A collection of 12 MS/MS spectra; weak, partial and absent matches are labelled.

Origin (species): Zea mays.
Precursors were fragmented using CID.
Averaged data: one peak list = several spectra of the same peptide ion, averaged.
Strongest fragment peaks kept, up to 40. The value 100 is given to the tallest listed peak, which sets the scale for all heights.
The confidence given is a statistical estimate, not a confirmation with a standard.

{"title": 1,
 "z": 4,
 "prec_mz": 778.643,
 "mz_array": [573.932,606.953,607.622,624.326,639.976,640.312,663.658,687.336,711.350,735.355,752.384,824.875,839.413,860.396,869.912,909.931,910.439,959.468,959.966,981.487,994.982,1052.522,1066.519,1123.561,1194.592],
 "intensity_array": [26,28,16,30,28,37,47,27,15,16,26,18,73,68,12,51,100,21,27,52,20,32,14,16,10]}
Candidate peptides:
1) LHPSLLSNDHDQYQAVVAAAAASQSGGYLK: 90%
Matched intensity: 93% | Bonds covered: 11 of 29
Fragment assignments: b15+++ = 573.93 | b16+++ = 606.95 | y6+ = 624.33 | b17+++ = 639.98 | b17+++ iso1 = 640.31 | b18+++ = 663.66 | b19+++ = 687.34 | y7-NH3+ = 735.36 | y7+ = 752.38 | b14++ = 824.88 | y8+ = 839.41 | b15++ = 860.40 | b16++ = 909.93 | y9+ = 910.44 | b17++ = 959.47 | b17++ iso1 = 959.97 | y10+ = 981.49 | b18++ = 994.98 | y11+ = 1052.52 | y12+ = 1123.56 | y13+ = 1194.59

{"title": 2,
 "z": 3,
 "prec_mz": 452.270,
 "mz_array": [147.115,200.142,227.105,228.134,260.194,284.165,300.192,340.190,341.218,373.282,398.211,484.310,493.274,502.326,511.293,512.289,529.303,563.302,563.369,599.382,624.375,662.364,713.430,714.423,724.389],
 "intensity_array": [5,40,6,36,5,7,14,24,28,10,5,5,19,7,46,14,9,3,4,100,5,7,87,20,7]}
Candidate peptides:
1) NILSTINPELLK: 99%
Matched intensity: 90% | Bonds covered: 9 of 11
Fragment assignments: y1+ = 147.12 | a2+ = 200.14 | int. PE = 227.11 | b2+ = 228.13 | y2+ = 260.19 | y5++ = 300.19 | int. PEL = 340.19 | b3+ = 341.22 | y3+ = 373.28 | y4-H2O+ = 484.31 | y4+ = 502.33 | b5-H2O+ = 511.29 | b5-NH3+ = 512.29 | b5+ = 529.30 | y5+ = 599.38 | b6-H2O+ = 624.38 | y6+ = 713.43 | y6+ iso1 = 714.42

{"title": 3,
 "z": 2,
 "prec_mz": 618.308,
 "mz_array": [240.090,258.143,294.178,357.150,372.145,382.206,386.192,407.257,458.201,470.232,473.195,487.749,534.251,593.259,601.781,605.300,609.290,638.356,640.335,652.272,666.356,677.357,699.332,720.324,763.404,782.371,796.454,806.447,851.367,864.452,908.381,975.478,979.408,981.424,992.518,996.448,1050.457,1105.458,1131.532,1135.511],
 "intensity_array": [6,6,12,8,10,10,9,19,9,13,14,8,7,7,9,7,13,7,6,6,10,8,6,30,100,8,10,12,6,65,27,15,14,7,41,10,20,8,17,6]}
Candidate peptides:
1) NEQTPC[+57.0215]VIFK: 99%
Matched intensity: 57% | Bonds covered: 6 of 9
Fragment assignments: y2+ = 294.18 | int. PC[+57.0215]V = 357.15 | b3+ = 372.15 | y6++ = 382.21 | y3+ = 407.26 | int. TPC[+57.0215]V = 458.20 | int. PC[+57.0215]VI = 470.23 | b4+ = 473.20 | y8-H2O++ = 487.75 | parent-H2O++ = 609.29 | y5+ = 666.36 | y6+ = 763.40 | y7+ = 864.45 | y8-NH3+ = 975.48 | y8+ = 992.52

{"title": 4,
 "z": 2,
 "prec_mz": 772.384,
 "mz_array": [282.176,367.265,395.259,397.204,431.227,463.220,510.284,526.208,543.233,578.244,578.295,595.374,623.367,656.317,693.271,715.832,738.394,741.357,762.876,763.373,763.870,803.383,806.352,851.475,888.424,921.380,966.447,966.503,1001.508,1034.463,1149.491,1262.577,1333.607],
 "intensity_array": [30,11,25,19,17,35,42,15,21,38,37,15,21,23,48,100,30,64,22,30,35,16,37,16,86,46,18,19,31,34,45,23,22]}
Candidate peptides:
1) LPALDLDIDN[+0.9840]GSSGR: 99%
Matched intensity: 67% | Bonds covered: 10 of 14
Fragment assignments: b3+ = 282.18 | a4+ = 367.27 | b4+ = 395.26 | int. PALD = 397.20 | y5+ = 463.22 | b5+ = 510.28 | y6+ = 578.24 | a6+ = 595.37 | b6+ = 623.37 | y7+ = 693.27 | y14++ = 715.83 | b7+ = 738.39 | parent-H2O++ = 763.37 | parent-H2O++ iso1 = 763.87 | y8+ = 806.35 | b8+ = 851.48 | y9+ = 921.38 | b9+ = 966.50 | y10+ = 1034.46 | y11+ = 1149.49 | y12+ = 1262.58 | y13+ = 1333.61

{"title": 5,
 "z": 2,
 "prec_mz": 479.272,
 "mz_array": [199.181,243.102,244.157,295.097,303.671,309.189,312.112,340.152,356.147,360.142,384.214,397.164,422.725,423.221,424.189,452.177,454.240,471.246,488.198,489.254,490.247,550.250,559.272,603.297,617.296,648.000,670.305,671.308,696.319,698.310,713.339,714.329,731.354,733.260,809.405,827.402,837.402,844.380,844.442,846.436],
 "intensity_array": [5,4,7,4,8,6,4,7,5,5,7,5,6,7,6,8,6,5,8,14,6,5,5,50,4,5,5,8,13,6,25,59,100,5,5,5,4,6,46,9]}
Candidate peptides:
1) LLQNSGTPK: 99%
Matched intensity: 68% | Bonds covered: 5 of 8
Fragment assignments: a2+ = 199.18 | int. QN = 243.10 | y2+ = 244.16 | int. NSGT = 360.14 | y4-H2O+ = 384.21 | y8++ = 422.73 | y5-H2O+ = 471.25 | y5+ = 489.25 | y6+ = 603.30 | y7-H2O+ = 713.34 | y7-NH3+ = 714.33 | y7+ = 731.35 | y8-NH3+ = 827.40 | y8+ = 844.44

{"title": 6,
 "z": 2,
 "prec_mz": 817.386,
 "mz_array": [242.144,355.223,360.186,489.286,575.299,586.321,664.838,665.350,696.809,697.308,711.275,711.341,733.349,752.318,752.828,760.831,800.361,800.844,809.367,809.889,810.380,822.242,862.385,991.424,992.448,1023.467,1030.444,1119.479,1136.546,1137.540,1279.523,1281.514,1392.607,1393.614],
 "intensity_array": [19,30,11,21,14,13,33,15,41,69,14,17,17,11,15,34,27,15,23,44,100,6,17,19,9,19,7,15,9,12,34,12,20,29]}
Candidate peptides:
1) LQIC[+57.0215]QEEEDWKR: 99%
Matched intensity: 52% | Bonds covered: 9 of 11
Fragment assignments: b2+ = 242.14 | b3+ = 355.22 | y3+ = 489.29 | y4-H2O+ = 586.32 | y10++ = 696.81 | y10++ iso1 = 697.31 | y5+ = 733.35 | y11-NH3++ = 752.32 | y11-NH3++ iso1 = 752.83 | y11++ = 760.83 | y6+ = 862.39 | y7+ = 991.42 | b8+ = 1030.44 | y8+ = 1119.48 | y9+ = 1279.52 | y10+ = 1392.61 | y10+ iso1 = 1393.61

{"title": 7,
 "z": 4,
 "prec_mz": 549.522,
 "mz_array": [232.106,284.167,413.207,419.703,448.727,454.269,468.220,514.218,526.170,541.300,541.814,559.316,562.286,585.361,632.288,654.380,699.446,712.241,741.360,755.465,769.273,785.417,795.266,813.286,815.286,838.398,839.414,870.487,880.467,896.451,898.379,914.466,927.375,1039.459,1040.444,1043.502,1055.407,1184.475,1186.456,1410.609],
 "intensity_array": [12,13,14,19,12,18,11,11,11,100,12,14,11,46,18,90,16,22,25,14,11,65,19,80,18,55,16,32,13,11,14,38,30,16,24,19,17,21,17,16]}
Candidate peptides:
1) LITGEHGDTDLEEMLSGLHK: 90%
Matched intensity: 41% | Bonds covered: 8 of 19
Fragment assignments: y2+ = 284.17 | y8-H2O++ = 448.73 | y4+ = 454.27 | y5+ = 541.30 | b12-H2O++ = 632.29 | y6+ = 654.38 | y7+ = 785.42 | y8-H2O+ = 896.45 | y8+ = 914.47 | b10+ = 1039.46 | y9+ = 1043.50 | b13+ = 1410.61

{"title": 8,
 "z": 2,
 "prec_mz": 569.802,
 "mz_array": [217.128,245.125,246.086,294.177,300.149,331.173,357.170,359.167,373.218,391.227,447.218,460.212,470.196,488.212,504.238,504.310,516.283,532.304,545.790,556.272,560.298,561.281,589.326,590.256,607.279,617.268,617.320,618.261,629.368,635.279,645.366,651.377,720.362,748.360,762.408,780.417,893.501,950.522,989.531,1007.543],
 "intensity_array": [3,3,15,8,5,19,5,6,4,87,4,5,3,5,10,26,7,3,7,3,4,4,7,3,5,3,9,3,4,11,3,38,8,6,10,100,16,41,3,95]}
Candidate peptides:
1) MGGIEFLPFK: 99%
Matched intensity: 89% | Bonds covered: 8 of 9
Fragment assignments: int. PF-CO = 217.13 | int. PF = 245.13 | b3+ = 246.09 | y2+ = 294.18 | int. GIE = 300.15 | a4+ = 331.17 | int. GGIE = 357.17 | b4+ = 359.17 | y3-H2O+ = 373.22 | y3+ = 391.23 | int. GIEF = 447.22 | a5+ = 460.21 | b5-H2O+ = 470.20 | b5+ = 488.21 | y4+ = 504.31 | parent-NH3++ = 561.28 | a6+ = 607.28 | b6-H2O+ = 617.27 | b6+ = 635.28 | y5+ = 651.38 | a7+ = 720.36 | b7+ = 748.36 | y6-H2O+ = 762.41 | y6+ = 780.42 | y7+ = 893.50 | y8+ = 950.52 | y9-H2O+ = 989.53 | y9+ = 1007.54

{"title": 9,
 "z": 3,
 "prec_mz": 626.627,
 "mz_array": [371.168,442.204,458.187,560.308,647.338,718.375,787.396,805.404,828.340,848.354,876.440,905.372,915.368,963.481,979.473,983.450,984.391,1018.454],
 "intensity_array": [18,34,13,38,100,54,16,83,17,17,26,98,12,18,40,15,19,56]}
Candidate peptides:
1) PIC[+57.0215]APSSDSSASASSGLGAR: 90%
Matched intensity: 64% | Bonds covered: 9 of 19
Fragment assignments: b3+ = 371.17 | b4+ = 442.20 | y6+ = 560.31 | y7+ = 647.34 | y8+ = 718.38 | y9-H2O+ = 787.40 | y9+ = 805.40 | b8+ = 828.34 | y10+ = 876.44 | b9+ = 915.37 | y11+ = 963.48 | b10-H2O+ = 984.39

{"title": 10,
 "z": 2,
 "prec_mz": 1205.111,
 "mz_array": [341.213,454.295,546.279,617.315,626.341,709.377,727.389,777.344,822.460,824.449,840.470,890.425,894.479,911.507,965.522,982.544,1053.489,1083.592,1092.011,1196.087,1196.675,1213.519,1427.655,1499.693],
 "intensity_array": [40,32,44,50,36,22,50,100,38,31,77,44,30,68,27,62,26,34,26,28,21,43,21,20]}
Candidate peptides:
1) LLNIGDTLAATLC[+57.0215]YIC[+57.0215]AGNIDK: 99%
Matched intensity: 95% | Bonds covered: 15 of 21
Fragment assignments: b3+ = 341.21 | b4+ = 454.30 | y5+ = 546.28 | y6+ = 617.32 | b6+ = 626.34 | b7-H2O+ = 709.38 | b7+ = 727.39 | y7+ = 777.34 | b8-H2O+ = 822.46 | b8+ = 840.47 | y8+ = 890.43 | b9-NH3+ = 894.48 | b9+ = 911.51 | b10-NH3+ = 965.52 | b10+ = 982.54 | y9+ = 1053.49 | b11+ = 1083.59 | y20++ = 1092.01 | parent-H2O++ = 1196.09 | b12+ = 1196.68 | y10+ = 1213.52 | y12+ = 1427.66

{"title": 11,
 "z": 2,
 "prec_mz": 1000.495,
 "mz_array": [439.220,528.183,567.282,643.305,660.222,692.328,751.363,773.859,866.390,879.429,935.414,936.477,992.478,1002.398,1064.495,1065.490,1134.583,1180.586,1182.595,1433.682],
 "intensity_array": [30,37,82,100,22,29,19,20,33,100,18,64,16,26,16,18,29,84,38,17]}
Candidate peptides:
1) NQPVQPSDPTPPVPQQDR: 90%
Matched intensity: 64% | Bonds covered: 7 of 17
Fragment assignments: b4+ = 439.22 | b5+ = 567.28 | y5+ = 643.31 | b7+ = 751.36 | b8+ = 866.39 | y16++ = 879.43 | y8+ = 936.48 | b10+ = 1064.50 | b10+ iso1 = 1065.49 | y10+ = 1134.58 | y13+ = 1433.68

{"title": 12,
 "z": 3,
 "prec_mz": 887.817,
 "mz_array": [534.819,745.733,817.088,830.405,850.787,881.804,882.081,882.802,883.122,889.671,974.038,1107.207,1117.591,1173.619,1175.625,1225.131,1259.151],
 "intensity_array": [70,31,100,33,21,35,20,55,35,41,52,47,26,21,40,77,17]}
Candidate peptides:
1) LVTDGTENHLVLWDLRPLGLTGNK: 60%
Fragment assignments: y10++ = 534.82 | y22+++ = 817.09 | b8+ = 830.41 | parent-H2O+++ = 881.80 | y22++ = 1225.13